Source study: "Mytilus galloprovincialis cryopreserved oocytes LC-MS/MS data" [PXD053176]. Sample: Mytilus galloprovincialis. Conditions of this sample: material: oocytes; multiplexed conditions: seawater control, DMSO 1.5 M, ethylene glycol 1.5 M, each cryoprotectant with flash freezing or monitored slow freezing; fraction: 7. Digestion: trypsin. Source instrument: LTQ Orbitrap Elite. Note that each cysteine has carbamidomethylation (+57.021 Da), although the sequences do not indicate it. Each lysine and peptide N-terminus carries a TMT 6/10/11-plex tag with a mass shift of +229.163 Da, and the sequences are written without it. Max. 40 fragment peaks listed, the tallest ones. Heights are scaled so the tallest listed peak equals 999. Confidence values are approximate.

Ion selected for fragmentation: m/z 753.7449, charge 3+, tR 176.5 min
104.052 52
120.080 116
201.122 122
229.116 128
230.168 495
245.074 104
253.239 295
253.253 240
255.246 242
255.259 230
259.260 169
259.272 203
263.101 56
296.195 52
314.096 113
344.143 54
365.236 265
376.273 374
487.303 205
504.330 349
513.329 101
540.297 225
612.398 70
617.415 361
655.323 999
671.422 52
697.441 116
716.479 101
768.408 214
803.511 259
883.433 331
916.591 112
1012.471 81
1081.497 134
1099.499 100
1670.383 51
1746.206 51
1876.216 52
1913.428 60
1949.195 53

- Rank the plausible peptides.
  YFDLDESMLLSVIQK, probability 99%

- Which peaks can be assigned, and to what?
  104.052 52 imm(M)
120.080 116 imm(F)
201.122 122 internal-LS
229.116 128 internal-DL
230.168 495 whole tag
245.074 104 internal-DE
253.239 295 ?
253.253 240 ?
255.246 242 ?
255.259 230 ?
259.260 169 ?
259.272 203 ?
263.101 56 internal-FD
296.195 52 ?
314.096 113 ?
344.143 54 internal-DLD
365.236 265 a1
376.273 374 y1
487.303 205 y2-NH3
504.330 349 y2
513.329 101 ?
540.297 225 b2
612.398 70 ?
617.415 361 y3
655.323 999 b3
671.422 52 ?
697.441 116 ?
716.479 101 y4
768.408 214 b4
803.511 259 y5
883.433 331 b5
916.591 112 y6
1012.471 81 b6
1081.497 134 b7-H2O
1099.499 100 b7
1670.383 51 ?
1746.206 51 ?
1876.216 52 ?
1913.428 60 ?
1949.195 53 ?

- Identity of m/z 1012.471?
  The peak at m/z 1012.471 is b6: the first 6 residues (YFDLDE), charge 1+.